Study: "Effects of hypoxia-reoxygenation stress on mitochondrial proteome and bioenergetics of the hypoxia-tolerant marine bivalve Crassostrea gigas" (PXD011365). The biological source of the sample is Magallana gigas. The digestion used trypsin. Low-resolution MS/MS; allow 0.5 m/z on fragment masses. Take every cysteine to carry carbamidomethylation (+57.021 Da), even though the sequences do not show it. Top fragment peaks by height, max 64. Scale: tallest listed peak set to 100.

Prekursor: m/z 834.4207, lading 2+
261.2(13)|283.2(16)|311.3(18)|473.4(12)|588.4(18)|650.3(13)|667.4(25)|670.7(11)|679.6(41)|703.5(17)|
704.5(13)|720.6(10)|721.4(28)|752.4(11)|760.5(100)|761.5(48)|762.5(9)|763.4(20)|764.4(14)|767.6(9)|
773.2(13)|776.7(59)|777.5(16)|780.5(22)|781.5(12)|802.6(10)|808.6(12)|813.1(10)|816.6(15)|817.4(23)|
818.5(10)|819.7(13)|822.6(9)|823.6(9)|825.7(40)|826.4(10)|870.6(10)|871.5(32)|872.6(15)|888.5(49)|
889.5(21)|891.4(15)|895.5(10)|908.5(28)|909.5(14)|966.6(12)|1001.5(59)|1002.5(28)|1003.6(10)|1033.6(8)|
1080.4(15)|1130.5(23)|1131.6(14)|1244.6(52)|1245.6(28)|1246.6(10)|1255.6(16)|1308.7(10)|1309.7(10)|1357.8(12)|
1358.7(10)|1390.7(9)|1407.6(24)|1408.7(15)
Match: FYINELQGDDLVNK
Est. probability: 99%
PTMs: none
Theoretical neutral mass: 1666.8203 Da
Mass error: +4.0 ppm
Explained intensity: 70%
Backbone bonds with an ion: 11 of 13
Order not fixed by the main ion series: F1-Y2, N13-K14
What each peak is: y2 at 261.2 | a2 at 283.2 | b2 at 311.3 | y4 at 473.4 | y5 at 588.4 | b5-NH3 at 650.3 | b5 at 667.4 | y12++ at 679.6 | y6 at 703.5 | y7 at 760.5 | y7 iso1 at 761.5 | b6-NH3 at 763.4 | b6 at 780.5 | b6 iso1 at 781.5 | precursor-H2O++ at 825.7 | y8-NH3 at 871.5 | y8-NH3 iso1 at 872.6 | y8 at 888.5 | y8 iso1 at 889.5 | b7-NH3 at 891.4 | b7 at 908.5 | b7 iso1 at 909.5 | y9 at 1001.5 | y9 iso1 at 1002.5 | b9 at 1080.4 | y10 at 1130.5 | y10 iso1 at 1131.6 | y11 at 1244.6 | y11 iso1 at 1245.6 | b11 at 1308.7 | b11 iso1 at 1309.7 | y12 at 1357.8 | y12 iso1 at 1358.7 | b12-NH3 at 1390.7 | b12 at 1407.6 | b12 iso1 at 1408.7